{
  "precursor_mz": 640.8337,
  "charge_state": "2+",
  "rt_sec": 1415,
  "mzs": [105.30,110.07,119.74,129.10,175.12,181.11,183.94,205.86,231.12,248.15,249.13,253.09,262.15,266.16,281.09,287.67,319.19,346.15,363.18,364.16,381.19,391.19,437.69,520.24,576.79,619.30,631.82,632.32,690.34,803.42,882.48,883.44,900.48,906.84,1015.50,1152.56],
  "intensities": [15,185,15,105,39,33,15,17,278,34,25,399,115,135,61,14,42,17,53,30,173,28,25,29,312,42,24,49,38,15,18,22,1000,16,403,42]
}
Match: KHDPLAVEESR (0.99)
Chemical formula: C54H89N17O19; Calculated mass: 1279.6521 Da; Error: +0.6 ppm; Source protein: Polyamine aminopropyltransferase (speE, A0ABN3ZF21); Residues: 237-247
Matched peaks: 110.07 imm(H); 175.12 y(1); 248.15 b(2)-H2O; 249.13 b(2)-NH3; 253.09 int HD; 262.15 y(2); 266.16 b(2); 363.18 b(3)-H2O; 364.16 b(3)-NH3; 381.19 b(3); 391.19 y(3); 520.24 y(4); 576.79 y(10)^2; 619.30 y(5); 631.82 precursor-H2O^2; 632.32 precursor-NH3^2; 690.34 y(6); 803.42 y(7); 883.44 y(8)-NH3; 900.48 y(8); 1015.50 y(9); 1152.56 y(10)

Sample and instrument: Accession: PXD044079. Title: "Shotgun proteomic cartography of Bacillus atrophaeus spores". Organism of origin: Bacillus atrophaeus ATCC 9372. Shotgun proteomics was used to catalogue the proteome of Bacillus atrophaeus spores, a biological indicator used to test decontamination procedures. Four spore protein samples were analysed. Conditions of this sample: strain: ATCC 9372; material: spores; extract: SDS-PAGE single band, trypsin digest. Protein digestion was performed with trypsin. MS/MS acquired on Q Exactive HF.